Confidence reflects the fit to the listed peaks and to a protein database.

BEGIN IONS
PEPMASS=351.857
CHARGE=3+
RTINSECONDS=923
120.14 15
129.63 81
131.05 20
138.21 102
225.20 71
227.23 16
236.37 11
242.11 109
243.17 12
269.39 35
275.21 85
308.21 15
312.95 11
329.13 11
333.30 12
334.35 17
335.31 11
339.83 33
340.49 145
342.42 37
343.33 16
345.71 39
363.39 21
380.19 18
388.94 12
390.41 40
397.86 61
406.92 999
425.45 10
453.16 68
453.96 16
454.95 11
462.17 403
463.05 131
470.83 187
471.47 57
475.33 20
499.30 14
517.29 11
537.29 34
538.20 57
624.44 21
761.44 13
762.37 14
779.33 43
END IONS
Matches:
1. LQSTSFDKK (confidence 0.99)
Calculated monoisotopic mass: 1052.5502 Da; Backbone bonds with an ion: 6 of 8; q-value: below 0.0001; Order not shown by the fragments: F6-D7
Annotation:
406.92 y7^2
462.17 y8-NH3^2 or y8-H2O^2
470.83 y8^2
242.11 b2
138.21 y2^2
275.21 y2
225.20 b2-NH3
397.86 y7-H2O^2
779.33 b7
269.39 y4^2
537.29 y4
363.39 y6^2
624.44 y5
517.29 b5

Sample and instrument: The sample was prepared from Verticillium longisporum. The sample: strain: Vl43; material: culture supernatant (exoproteome); medium: simulated xylem medium; time: 4 days in test medium after 4 days pre-culture. Digestion of the proteins employed trypsin. Mass spectrometer LTQ Orbitrap Velos, fragmentation CID. The fragment scans are low resolution (about ±0.5 m/z).